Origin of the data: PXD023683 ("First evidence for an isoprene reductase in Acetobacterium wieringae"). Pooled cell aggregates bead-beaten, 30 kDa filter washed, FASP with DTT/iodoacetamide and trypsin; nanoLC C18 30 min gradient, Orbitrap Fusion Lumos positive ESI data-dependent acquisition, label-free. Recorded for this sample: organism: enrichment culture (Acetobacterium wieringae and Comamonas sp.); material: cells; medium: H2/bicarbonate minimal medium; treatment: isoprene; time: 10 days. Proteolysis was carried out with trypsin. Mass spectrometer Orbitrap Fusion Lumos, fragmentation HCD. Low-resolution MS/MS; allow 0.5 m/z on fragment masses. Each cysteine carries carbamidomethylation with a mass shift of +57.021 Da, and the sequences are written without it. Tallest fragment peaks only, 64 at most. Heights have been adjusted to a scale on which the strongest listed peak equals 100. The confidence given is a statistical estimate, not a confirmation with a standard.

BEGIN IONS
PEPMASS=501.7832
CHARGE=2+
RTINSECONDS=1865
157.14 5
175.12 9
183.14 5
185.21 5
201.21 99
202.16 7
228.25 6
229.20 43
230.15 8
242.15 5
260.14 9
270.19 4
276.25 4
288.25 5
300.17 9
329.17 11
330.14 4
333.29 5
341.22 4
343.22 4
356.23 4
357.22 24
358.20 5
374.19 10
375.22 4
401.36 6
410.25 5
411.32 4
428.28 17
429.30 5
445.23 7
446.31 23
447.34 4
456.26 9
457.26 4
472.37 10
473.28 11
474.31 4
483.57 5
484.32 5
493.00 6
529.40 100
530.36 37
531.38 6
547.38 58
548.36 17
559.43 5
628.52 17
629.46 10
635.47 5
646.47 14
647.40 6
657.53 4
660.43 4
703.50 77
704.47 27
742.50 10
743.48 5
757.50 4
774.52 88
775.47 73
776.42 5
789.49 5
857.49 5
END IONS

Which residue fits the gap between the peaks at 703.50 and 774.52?
Gap: 71.02 | Match: alanine (A) | Residue mass: 71.04

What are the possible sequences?
* DLAGVTGITR (firm)

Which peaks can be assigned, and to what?
157.14 y1-H2O; 175.12 y1; 201.21 a2; 229.20 b2; 276.25 y2; 300.17 b3; 329.17 a4; 357.22 b4; 358.20 b4 M+1; 428.28 y4-H2O or a5; 446.31 y4; 447.34 y4 M+1; 456.26 b5; 457.26 b5 M+1; 547.38 y5; 548.36 y5 M+1; 628.52 y6-H2O; 646.47 y6; 647.40 y6 M+1; 703.50 y7; 704.47 y7 M+1; 757.50 y8-NH3; 774.52 y8